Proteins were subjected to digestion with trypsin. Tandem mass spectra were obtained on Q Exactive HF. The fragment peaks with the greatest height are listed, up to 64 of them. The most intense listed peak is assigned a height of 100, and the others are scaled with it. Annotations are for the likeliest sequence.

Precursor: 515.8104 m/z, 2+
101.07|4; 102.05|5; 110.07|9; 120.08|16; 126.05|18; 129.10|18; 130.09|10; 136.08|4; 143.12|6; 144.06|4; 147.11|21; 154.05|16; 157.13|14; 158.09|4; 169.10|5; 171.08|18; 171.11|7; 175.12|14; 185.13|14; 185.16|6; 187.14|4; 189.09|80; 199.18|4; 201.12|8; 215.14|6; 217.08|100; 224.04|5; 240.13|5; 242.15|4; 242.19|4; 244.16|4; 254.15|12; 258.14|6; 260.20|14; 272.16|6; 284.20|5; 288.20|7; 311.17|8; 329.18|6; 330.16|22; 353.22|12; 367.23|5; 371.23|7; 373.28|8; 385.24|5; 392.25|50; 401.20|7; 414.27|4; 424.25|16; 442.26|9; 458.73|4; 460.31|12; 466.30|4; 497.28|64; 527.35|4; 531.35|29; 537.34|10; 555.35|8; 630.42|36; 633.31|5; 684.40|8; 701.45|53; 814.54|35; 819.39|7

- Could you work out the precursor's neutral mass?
  Subtract 1.00728 from the m/z and multiply the result by 2: 1029.606 Da.

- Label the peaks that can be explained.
  147.11: y1, 260.20: y2, 373.28: y3, 460.31: y4, 531.35: y5, 630.42: y6, 701.45: y7, 814.54: y8, 217.08: b2, 330.16: b3, 401.20: b4, 129.10: y1-H2O, 130.09: y1-NH3, 242.19: y2-H2O, 189.09: a2, 143.12: int(AV-CO), 157.13: int(LA-CO), 171.11: int(AV), 185.13: int(LA), 201.12: int(SL), 240.13: int(VAS-H2O), 242.15: int(AVA), 254.15: int(ASL-H2O), 258.14: int(VAS), 272.16: int(ASL), 284.20: int(LAV), 329.18: int(AVAS), 371.23: int(VASL), 385.24: int(ASLI), 102.05: E immonium

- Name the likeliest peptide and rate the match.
  1. SELAVASLIK | 0.99

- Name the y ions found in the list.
  y1, y2, y3, y4, y5, y6, y7 and y8.

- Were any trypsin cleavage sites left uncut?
  Missed cleavages: none.

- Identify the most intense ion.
  m/z 217.08 represents b2, namely the first 2 residues (SE), charge 1+.

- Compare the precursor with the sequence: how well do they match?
  Since the calculated m/z is 515.8108, the error works out to -0.7 ppm.